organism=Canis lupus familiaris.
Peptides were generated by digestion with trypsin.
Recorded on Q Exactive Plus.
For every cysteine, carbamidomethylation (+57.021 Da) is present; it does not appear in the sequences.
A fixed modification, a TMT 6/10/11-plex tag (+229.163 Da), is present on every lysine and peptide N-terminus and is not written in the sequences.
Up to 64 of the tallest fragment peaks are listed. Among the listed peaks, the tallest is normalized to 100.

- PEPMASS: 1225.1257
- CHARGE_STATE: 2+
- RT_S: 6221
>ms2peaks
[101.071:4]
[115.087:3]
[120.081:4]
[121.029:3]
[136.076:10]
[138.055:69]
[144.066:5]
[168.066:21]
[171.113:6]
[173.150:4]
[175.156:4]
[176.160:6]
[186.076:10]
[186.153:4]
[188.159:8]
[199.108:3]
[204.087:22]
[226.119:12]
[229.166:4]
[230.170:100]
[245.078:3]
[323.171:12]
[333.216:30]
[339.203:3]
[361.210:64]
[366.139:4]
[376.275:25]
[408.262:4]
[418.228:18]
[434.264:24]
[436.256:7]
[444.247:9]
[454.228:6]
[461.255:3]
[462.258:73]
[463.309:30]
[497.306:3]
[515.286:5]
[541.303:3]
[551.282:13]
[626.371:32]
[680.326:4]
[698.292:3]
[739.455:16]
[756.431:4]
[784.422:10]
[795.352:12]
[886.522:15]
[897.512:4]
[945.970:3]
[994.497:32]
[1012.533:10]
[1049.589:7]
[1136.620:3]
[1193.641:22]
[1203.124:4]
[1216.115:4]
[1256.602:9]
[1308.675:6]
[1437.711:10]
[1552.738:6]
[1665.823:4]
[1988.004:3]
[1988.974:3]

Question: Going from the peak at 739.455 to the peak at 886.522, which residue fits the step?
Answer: For a gap of 147.067, the match is phenylalanine (F), with residue mass 147.068.

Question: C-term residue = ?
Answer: K, that is, lysine.

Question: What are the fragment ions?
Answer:
  376.28 y1
  463.31 y2
  626.37 y3
  739.46 y4
  886.52 y5
  1049.59 y6
  1136.62 y7
  1193.64 y8
  1308.68 y9
  1437.71 y10
  1552.74 y11
  1665.82 y12
  945.97 y14^2
  994.50 y15^2
  361.21 b1
  462.26 b2
  784.42 b5
  897.51 b6
  1012.53 b7
  1256.60 b9
  444.25 b2-H2O
  541.30 b3-H2O
  333.22 a1
  434.26 a2
  756.43 a5
  1216.12 precursor-H2O^2
  171.11 int TP-CO
  199.11 int TP
  226.12 int PQ
  245.08 int DE
  323.17 int PPQ
  339.20 int PQL
  436.26 int PPQL
  454.23 int PQLD
  551.28 int PPQLD
  680.33 int PPQLDE
  101.07 Imm-Q
  120.08 Imm-F
  136.08 Imm-Y
  230.17 whole tag

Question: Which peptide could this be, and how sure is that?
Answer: MTPPQLDEDGSYFLYSK
Reliability: 99%